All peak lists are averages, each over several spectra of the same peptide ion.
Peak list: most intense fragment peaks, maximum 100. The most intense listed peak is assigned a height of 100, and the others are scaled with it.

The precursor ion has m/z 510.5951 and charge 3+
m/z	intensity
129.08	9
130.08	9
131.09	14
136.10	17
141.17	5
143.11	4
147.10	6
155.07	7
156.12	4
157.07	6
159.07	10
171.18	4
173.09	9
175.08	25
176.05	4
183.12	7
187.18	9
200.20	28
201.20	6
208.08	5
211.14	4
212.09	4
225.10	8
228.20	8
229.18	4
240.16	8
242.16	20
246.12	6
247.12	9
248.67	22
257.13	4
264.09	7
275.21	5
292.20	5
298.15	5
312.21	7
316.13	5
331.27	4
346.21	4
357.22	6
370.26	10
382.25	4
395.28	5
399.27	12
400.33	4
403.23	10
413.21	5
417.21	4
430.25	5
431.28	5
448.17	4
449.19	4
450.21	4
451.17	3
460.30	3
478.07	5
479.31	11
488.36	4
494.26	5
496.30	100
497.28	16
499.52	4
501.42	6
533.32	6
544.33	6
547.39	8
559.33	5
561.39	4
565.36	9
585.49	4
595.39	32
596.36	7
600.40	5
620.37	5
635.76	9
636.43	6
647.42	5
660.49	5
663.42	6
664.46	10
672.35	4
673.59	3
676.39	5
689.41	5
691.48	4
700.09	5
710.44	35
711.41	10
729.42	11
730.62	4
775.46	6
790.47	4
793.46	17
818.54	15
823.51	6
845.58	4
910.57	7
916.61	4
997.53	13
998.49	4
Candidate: LQQYSSIDVPSHR - confident
Matched intensity: 48%
Order not fixed by the main ion series: L1-Q2
Annotated peaks: immonium Y = 136.10; y1 = 175.08; y3(2+) = 200.20; b2-NH3 = 225.10; b2 = 242.16; y4(2+) = 248.67; y2 = 312.21; b3 = 370.26; y3 = 399.27; y3+i = 400.33; y7-H2O(2+) = 403.23; y4-NH3 = 479.31; y4 = 496.30; y4+i = 497.28; b4 = 533.32; y5 = 595.39; y5+i = 596.36; b5 = 620.37; y6 = 710.44; y6+i = 711.41; y7 = 823.51; y8 = 910.57; y9 = 997.53; y9+i = 998.49

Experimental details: The specimen is from Zea mays. Peptide fragmentation: HCD. The fragment scans are low resolution (about ±0.5 m/z).